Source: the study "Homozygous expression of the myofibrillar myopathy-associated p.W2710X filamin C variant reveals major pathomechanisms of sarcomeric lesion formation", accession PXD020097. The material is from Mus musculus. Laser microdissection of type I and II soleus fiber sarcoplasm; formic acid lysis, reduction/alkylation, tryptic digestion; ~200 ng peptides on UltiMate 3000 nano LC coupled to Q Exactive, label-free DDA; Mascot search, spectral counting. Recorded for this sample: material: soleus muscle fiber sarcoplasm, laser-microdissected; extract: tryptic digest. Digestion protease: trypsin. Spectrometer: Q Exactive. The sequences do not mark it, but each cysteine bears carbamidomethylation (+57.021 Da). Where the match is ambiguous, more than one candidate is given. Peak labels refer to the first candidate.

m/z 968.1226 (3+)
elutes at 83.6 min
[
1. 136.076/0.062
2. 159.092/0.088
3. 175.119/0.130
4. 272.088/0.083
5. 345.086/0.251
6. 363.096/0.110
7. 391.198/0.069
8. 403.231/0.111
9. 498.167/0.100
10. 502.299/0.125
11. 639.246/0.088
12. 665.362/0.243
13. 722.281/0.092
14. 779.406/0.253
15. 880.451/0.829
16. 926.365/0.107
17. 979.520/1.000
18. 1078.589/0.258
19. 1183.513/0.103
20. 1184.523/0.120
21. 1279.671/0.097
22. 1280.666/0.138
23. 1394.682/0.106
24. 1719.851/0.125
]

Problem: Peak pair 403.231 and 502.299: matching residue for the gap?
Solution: With a residue mass of 99.068, valine (V) matches the gap of 99.068.

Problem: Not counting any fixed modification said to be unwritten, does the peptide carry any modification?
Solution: No reportable modification.

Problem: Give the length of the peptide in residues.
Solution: The peptide is 25 residues long.

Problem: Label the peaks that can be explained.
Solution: {"136.076": "Y immonium", "159.092": "W immonium", "175.119": "y1", "345.086": "b3-18", "363.096": "b3", "403.231": "y3", "502.299": "y4", "639.246": "b5", "665.362": "y5", "722.281": "b6-18", "779.406": "y6", "880.451": "y7", "926.365": "b7", "979.520": "y8", "1078.589": "y9", "1183.513": "b9", "1184.523": "b9 13C", "1279.671": "y12", "1280.666": "y12 13C", "1394.682": "y13", "1719.851": "y16"}

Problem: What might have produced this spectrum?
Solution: DSCYLTWKEPLDDGGSVVTNYVVER
Reliability: high

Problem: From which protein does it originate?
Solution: Titin (Ttn, A2ASS6), residues 19113 to 19137.

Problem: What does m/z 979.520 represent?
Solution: That peak, m/z 979.520, is y8: the last 8 residues (VTNYVVER), charge 1+.

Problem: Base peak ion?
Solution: m/z 979.520 corresponds to y8, i.e. the last 8 residues (VTNYVVER), charge 1+.

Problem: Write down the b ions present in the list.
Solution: b3, b5, b7 and b9.